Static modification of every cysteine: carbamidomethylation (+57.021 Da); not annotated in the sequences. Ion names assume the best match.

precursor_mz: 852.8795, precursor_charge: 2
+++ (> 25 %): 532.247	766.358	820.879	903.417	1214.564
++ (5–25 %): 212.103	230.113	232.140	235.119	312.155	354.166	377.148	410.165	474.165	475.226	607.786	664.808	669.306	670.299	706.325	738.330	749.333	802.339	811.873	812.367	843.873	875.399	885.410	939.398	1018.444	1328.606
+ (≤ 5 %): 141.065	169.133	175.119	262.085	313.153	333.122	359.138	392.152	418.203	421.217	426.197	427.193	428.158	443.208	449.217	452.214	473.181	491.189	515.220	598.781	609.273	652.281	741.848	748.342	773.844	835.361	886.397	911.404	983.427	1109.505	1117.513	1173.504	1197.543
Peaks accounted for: 141.07 [b2-H2O] | 175.12 [y1] | 212.10 [b3-H2O] | 230.11 [b3] | 232.14 [y2] | 235.12 [int HP] | 262.09 [int M(ox)N] | 312.16 [int PVD] | 333.12 [int AM(ox)N] | 359.14 [b4-H2O] | 377.15 [b4] | 418.20 [y4] | 426.20 [int NPVD] | 427.19 [b5-CH4SO] | 443.21 [y9-H2O^2+] | 449.22 [int PVDH] | 452.21 [y9^2+] | 473.18 [b5-H2O] | 474.17 [b5-NH3] | 475.23 [y5] | 491.19 [b5] | 515.22 [y6-NH3] | 532.25 [y6] | 598.78 [y12-H2O^2+] | 607.79 [y12^2+] | 652.28 [y7-NH3] | 664.81 [y13^2+] | 669.31 [y7] | 706.33 [y14-CH4SO^2+] | 738.33 [y14^2+] | 741.85 [y15-CH4SO^2+] | 748.34 [y8-H2O] | 749.33 [y8-NH3] | 766.36 [y8] | 773.84 [y15^2+] | 802.34 [b8] | 820.88 [parent-CH4SO^2+] | 843.87 [parent-H2O^2+] | 875.40 [b9-CH4SO] | 885.41 [y9-H2O] | 886.40 [y9-NH3] | 903.42 [y9] | 911.40 [a9] | 939.40 [b9] | 1018.44 [y10] | 1109.51 [b11-CH4SO] | 1117.51 [y11] | 1173.50 [b11] | 1197.54 [y12-NH3] | 1214.56 [y12] | 1328.61 [y13]
Candidates:
#1 GTAM(ox)NPVDHPHGGGEGR | near certain
Modifications: oxidation on M4
Elemental formula: C68H105N25O25S
Theoretical neutral mass: 1703.7434 Da
Explained intensity: 91%
Cleavages seen: 14 of 16
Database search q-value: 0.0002
Order taken from the database: G1-T2, G14-E15

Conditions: Sample conditions: method: data-dependent acquisition. The peptides result from digestion with trypsin. The spectra were recorded with HCD fragmentation.